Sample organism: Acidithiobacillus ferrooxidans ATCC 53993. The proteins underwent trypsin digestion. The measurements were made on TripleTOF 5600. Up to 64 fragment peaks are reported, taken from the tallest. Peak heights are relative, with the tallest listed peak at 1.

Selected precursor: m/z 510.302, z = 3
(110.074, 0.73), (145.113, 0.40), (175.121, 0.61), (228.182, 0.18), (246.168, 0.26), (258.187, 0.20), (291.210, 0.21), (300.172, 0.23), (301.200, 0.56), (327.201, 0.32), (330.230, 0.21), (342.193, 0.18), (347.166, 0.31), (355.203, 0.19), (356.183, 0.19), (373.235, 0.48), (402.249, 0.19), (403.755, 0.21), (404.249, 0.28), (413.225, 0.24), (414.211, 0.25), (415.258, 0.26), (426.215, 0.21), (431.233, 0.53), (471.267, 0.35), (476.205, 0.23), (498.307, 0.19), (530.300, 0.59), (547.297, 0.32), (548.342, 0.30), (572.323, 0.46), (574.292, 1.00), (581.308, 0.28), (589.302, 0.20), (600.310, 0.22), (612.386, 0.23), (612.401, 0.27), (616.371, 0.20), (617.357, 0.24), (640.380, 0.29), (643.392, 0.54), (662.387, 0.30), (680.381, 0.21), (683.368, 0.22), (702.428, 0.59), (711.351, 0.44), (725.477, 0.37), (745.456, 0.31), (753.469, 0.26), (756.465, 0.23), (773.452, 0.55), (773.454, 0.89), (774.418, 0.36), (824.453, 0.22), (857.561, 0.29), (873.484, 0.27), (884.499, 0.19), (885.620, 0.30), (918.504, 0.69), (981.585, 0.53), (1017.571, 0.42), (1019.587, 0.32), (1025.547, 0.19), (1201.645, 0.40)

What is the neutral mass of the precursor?
A neutral mass of 1527.884 Da follows from (m/z − 1.00728) × 3.

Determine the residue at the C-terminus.
It is arginine (R).

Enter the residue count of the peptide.
It has 12 residues.

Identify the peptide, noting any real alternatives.
[iTRAQ4plex]-MK[iTRAQ4plex]PGAILVNAAR 0.99

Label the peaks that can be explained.
b_5 773.454, y_1 175.121, b_4 702.428, y_5 530.300, y_6 643.392, y_10 981.585, y_4 431.233, int(LVN) 327.201, a_5 745.456, b_2 548.342, y_4-NH3 414.211, y_4-H2O 413.225, y_7 756.465, y_3-NH3 300.172

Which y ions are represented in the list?
y1, y4, y5, y6, y7 and y10.

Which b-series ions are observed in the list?
b2, b4 and b5.

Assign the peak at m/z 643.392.
You are looking at y_6 at m/z 643.392, which corresponds to the last 6 residues (LVNAAR), charge 1+.